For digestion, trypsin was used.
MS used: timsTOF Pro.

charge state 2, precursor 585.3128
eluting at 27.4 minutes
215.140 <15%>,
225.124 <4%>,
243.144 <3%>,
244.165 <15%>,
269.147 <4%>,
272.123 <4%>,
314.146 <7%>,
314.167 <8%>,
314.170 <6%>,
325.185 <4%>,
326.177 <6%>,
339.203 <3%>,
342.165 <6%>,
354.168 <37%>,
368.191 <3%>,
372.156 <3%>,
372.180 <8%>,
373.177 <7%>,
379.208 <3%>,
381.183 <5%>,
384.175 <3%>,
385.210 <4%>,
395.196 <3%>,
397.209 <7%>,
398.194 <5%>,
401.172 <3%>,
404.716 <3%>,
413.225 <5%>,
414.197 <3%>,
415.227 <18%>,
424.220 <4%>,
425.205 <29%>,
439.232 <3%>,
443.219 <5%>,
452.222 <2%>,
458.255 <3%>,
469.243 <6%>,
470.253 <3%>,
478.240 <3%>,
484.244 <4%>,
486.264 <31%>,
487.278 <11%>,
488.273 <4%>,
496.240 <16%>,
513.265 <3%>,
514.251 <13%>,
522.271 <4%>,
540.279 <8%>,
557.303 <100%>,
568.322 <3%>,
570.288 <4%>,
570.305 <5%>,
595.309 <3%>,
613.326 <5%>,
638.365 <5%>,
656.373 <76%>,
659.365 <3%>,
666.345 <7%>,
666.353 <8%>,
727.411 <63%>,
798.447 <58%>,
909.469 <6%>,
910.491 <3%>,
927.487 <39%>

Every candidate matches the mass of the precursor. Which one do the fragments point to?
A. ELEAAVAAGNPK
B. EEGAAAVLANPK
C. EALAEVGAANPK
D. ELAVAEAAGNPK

A, i.e. ELEAAVAAGNPK. Matching the b and y ions to the spectrum gives 12 for A, 1 for B, 7 for C and 7 for D.

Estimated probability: 0.99
Fragment ions: y2 at 244.165 | y4 at 415.227 | y5 at 486.264 | y6 at 557.303 | y7 at 656.373 | y8 at 727.411 | y9 at 798.447 | y10 at 927.487 | b3 at 372.180 | b4 at 443.219 | b5 at 514.251 | b6 at 613.326 | y5-17 at 469.243 | y6-17 at 540.279 | y10-18 at 909.469 | b2-18 at 225.124 | b3-18 at 354.168 | b4-18 at 425.205 | b5-18 at 496.240 | b6-18 at 595.309 | b7-18 at 666.345 | a2 at 215.140 | EAA internal at 272.123 | AAGN internal at 314.146 | LEA internal at 314.170 | LEAA internal at 385.210